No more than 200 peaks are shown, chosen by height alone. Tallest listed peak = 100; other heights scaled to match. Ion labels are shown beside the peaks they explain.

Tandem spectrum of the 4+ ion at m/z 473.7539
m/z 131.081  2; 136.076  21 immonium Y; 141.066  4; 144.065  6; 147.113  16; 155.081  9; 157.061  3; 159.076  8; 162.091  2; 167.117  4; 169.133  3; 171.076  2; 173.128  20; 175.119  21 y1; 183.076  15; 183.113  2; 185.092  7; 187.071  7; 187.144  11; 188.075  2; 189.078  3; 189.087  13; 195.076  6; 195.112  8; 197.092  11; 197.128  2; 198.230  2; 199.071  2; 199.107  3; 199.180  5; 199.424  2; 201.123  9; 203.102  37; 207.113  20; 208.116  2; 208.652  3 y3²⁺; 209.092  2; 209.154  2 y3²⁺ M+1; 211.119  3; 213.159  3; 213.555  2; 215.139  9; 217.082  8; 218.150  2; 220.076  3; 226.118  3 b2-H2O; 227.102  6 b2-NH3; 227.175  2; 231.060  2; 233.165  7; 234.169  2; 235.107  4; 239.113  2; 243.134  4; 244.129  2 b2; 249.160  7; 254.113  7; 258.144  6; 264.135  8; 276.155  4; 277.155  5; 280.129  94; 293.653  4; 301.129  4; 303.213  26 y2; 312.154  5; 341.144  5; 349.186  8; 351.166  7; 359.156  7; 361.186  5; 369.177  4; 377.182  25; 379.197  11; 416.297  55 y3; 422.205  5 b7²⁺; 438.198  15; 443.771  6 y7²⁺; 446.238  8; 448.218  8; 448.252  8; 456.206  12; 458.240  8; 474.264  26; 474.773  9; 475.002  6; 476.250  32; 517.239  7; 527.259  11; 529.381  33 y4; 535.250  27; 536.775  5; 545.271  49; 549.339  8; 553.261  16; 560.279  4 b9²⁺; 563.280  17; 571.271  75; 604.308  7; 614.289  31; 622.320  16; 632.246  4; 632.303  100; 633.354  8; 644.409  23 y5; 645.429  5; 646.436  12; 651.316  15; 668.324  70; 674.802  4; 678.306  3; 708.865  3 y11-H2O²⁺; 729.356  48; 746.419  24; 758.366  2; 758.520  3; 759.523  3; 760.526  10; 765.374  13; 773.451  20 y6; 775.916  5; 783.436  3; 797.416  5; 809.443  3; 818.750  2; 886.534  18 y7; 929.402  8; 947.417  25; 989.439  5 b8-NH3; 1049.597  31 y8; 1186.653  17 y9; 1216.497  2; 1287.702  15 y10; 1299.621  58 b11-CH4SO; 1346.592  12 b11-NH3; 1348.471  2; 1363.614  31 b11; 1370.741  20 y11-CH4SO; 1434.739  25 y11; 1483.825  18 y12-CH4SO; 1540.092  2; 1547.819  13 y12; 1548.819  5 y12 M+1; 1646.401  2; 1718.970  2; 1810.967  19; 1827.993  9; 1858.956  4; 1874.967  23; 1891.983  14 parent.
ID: KDTLM[Oxidation]THYLEDILKR
How sure: confident
Formula: C83H138N22O26S; Backbone bonds with an ion: 13 of 14; Taxon: Nitrososphaera viennensis; Observed mass: 1890.986 Da; Order taken from the database: K1-D2

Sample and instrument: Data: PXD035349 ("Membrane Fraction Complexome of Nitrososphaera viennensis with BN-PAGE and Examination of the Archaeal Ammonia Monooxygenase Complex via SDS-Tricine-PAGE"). Sample organism: Nitrososphaera viennensis EN76. Membrane fractions were isolated by ultracentrifugation, solubilised with DDM and separated by 3-12% BN-PAGE or 15% SDS-Tricine-PAGE. Gel bands were reduced, alkylated and digested with trypsin, chymotrypsin or GluC, then desalted on C18 StageTips. Analysis by nanoLC-MS/MS on a Q Exactive HF-X with HCD. Conditions of this sample: strain: EN76; material: membrane fraction; medium: freshwater medium with ammonium chloride and pyruvate; setting: continuous bioreactor culture; extract: n-dodecyl-beta-D-maltoside solubilised membrane proteins, gel bands. Enzyme: trypsin. These are deconvoluted peaks, so an ion of higher charge, the precursor included, can appear at its 1+ m/z.